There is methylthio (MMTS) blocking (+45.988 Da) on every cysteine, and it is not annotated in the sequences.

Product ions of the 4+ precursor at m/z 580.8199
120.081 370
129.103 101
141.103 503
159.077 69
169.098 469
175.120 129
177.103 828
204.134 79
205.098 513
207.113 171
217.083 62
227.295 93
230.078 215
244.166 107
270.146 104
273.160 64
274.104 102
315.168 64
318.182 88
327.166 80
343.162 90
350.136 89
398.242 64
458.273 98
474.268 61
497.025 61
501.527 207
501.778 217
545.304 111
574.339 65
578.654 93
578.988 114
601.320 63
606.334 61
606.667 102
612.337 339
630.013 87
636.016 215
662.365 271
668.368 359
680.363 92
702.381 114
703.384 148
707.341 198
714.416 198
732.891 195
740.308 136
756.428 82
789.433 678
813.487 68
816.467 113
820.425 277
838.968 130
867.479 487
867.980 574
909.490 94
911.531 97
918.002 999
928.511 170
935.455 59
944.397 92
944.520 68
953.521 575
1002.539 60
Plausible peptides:
- GFLPATGVLN[Ammonia-loss]HYRPVAVSPSVR [low, 45%]
- another sequence or form [low, 55%]
Precursor neutral mass: 2319.250 Da
Marked peaks: 918.002 is y17++; 177.103 is a2+; 789.433 is y14++; 867.980 is y16++ isotope; 205.098 is b2+; 141.103 is int(PA-CO); 867.479 is y16++; 169.098 is int(PA); 120.081 is imm(F); 668.368 is y19+++; 612.337 is y17+++; 501.778 is y19++++ isotope; 636.016 is y18+++; 501.527 is y19++++; 732.891 is y13++; 838.968 is y15++; 175.120 is y1+; 578.988 is y16+++ isotope; 545.304 is y5+; 270.146 is int(PAT); 458.273 is y4+; 911.531 is y9+; 909.490 is y17-NH3++; 578.654 is y16+++; 318.182 is b3+; 327.166 is int(PATG); 159.077 is int(TG); 944.520 is y18-H2O++; 273.160 is y5++

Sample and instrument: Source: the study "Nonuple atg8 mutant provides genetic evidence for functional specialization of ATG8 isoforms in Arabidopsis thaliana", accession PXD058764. Taxonomy: Arabidopsis thaliana. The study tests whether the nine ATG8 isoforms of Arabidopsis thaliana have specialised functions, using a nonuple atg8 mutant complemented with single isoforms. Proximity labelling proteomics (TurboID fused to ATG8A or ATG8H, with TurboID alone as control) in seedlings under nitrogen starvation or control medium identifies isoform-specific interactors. The sample: strain: Col-0; material: seedlings, 7-day-old; extract: streptavidin pull-down of biotinylated proteins, on-bead trypsin digest. The enzyme used for digestion was trypsin. Acquisition: HCD on Orbitrap Exploris 480.